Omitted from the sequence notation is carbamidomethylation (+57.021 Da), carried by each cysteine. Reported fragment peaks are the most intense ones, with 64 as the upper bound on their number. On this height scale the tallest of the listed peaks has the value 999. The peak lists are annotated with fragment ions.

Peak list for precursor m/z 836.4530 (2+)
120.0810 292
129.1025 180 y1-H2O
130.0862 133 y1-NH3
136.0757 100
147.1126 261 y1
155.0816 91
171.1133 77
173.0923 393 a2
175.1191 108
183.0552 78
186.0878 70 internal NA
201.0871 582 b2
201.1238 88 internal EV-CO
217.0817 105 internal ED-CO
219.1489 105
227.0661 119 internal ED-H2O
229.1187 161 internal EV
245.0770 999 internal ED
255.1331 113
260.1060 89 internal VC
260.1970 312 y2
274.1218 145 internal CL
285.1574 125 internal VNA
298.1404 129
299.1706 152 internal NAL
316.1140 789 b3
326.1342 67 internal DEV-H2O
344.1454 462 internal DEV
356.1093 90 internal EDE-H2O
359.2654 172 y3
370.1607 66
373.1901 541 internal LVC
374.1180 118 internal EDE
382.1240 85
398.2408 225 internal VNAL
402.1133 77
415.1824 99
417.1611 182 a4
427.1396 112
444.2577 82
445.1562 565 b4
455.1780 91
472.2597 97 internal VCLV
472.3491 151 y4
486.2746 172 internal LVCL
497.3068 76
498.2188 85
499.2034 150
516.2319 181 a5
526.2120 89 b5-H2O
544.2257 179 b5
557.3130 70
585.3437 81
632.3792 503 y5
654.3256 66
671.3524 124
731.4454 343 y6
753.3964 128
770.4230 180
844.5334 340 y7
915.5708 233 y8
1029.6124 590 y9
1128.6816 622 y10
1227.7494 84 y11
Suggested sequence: AEDEVVNALVCLVLK
Confidence: 0.99
Modifications: only the fixed ones
Formula: C73H126N18O24S
Calculated monoisotopic mass: 1670.8913 Da
Share of listed intensity explained: 80%
Bond coverage: 13 of 14
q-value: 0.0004
Residues whose order the peaks leave open: A1-E2

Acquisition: Species in the dataset: Spodoptera frugiperda and Trichoplusia ni. Recorded for this sample: strain: Sf21; material: cells; extract: tryptic peptides, high pH reversed-phase prefractionated; method: MaxQuant Andromeda peak list, HCD FTMS. The protein sample was treated with trypsin for digestion. Note that fragments of known charge are reported as if singly charged.